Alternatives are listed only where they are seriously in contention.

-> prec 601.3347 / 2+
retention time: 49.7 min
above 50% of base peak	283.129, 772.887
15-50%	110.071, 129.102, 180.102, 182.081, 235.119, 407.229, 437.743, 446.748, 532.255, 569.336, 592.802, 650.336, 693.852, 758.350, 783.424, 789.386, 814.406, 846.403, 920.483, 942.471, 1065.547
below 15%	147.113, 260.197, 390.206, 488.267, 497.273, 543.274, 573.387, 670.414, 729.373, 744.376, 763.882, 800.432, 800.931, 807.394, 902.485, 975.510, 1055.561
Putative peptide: RIM[Oxidation]DPEIALK
Match probability: 0.90
Next best: -
Monoisotopic mass: 1200.6536 Da; Error: +1.0 ppm; Share of listed intensity explained: 19%; Bonds covered: 4 of 9; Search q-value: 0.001
Fragment matches: 129.102: y1-H2O | 147.113: y1 | 260.197: y2 | 532.255: b4 | 569.336: prec-CH4SO++ | 670.414: y6 | 758.350: b6 | 942.471: b8 | 1055.561: b9

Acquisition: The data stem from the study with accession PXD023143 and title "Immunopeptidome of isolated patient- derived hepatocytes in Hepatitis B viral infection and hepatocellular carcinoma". Derived from Homo sapiens. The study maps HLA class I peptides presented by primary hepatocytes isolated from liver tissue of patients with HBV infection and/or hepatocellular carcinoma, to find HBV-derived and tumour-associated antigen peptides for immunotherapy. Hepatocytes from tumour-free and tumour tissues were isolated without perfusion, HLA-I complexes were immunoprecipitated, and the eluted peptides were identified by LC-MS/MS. Experimental condition: extract: HLA-I bound peptides (immunoprecipitation). Enzyme field: none; sample not digested. For these measurements the instrument was Orbitrap Fusion Lumos and fragmentation was done by HCD.